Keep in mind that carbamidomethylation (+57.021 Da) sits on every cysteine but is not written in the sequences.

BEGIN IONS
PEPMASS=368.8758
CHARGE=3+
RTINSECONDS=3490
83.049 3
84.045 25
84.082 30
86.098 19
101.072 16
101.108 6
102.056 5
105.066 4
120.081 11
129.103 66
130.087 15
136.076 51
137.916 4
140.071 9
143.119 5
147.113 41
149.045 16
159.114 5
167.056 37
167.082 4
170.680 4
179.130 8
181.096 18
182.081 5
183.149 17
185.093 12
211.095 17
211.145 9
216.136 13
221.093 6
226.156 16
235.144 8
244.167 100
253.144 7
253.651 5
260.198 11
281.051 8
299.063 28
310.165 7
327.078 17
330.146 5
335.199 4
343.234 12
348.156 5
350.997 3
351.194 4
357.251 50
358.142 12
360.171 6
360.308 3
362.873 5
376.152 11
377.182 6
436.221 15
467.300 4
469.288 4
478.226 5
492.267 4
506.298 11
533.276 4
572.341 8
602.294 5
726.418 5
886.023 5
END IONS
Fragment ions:
m/z 129.103: y1-H2O
m/z 136.076: imm Y
m/z 357.251: y3
m/z 147.113: y1
m/z 84.082: imm K-NH3
m/z 84.045: imm Q-NH3
m/z 86.098: imm L/I
m/z 181.096: b3-H2O++
m/z 101.072: imm Q
m/z 436.221: b4
m/z 130.087: y1-NH3
m/z 216.136: b2
m/z 260.198: y2
m/z 572.341: y5
m/z 179.130: y3++
m/z 101.108: imm K
m/z 602.294: b6-H2O
m/z 362.873: parent-H2O+++
m/z 726.418: y7
m/z 467.300: y4-H2O
m/z 533.276: b5
m/z 335.199: y6++
Proposed sequence: SKYGPSQPLK
Confidence in the match: 99%
Modified residues: none
Chemical formula: C50H81N13O15
Mass error: +7.3 ppm
Explained intensity: 47%
Backbone bonds with an ion: 7 of 9
Source protein: Adenosylhomocysteinase (ahcy-1, P27604)
Neutral mass: 1103.606 Da
Stretches of unproven order: S1-K2, S6-Q7

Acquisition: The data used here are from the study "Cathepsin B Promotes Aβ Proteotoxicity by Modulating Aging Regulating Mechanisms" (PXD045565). Species of origin: Caenorhabditis elegans. Protease for the digest: trypsin. MS instrument: Q Exactive | fragmentation: HCD.